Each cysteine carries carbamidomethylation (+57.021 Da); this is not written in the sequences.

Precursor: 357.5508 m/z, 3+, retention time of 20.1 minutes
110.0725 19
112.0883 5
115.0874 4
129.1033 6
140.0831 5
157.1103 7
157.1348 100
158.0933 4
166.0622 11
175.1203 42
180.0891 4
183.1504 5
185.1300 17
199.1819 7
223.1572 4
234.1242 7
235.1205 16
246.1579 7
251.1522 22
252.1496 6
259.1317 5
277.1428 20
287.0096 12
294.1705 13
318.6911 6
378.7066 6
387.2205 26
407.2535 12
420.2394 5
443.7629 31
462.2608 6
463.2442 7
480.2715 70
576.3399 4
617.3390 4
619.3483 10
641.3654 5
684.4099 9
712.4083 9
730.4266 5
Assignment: AIIHRPHAR, 0.99
Modified residues: none
Molecular formula: C47H79N19O10
Theoretical neutral mass: 1069.6257 Da
Precursor error: +4.5 ppm
Protein: Amyloid-beta A4 precursor protein-binding family A member 3 (APBA3, O96018)
Protein's organism: Homo sapiens
Measured neutral mass: 1069.631 Da
Fragment ions:
110.0725 19 imm H
112.0883 5 imm R-17
115.0874 4 unknown
129.1033 6 unknown
140.0831 5 unknown
157.1103 7 y1-18
157.1348 100 a2
158.0933 4 y1-17
166.0622 11 unknown
175.1203 42 y1
180.0891 4 unknown
183.1504 5 unknown
185.1300 17 b2
199.1819 7 unknown
223.1572 4 int. IH-28
234.1242 7 unknown
235.1205 16 int. PH
246.1579 7 y2
251.1522 22 int. IH
252.1496 6 unknown
259.1317 5 unknown
277.1428 20 unknown
287.0096 12 unknown
294.1705 13 int. HR
318.6911 6 y5^2+
378.7066 6 y6-17^2+
387.2205 26 y6^2+
407.2535 12 int. IHR
420.2394 5 unknown
443.7629 31 y7^2+
462.2608 6 y4-18
463.2442 7 y4-17
480.2715 70 y4
576.3399 4 unknown
617.3390 4 unknown
619.3483 10 y5-17
641.3654 5 unknown
684.4099 9 unknown
712.4083 9 unknown
730.4266 5 unknown

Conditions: The specimen is from Homo sapiens. Peptides were fragmented with HCD.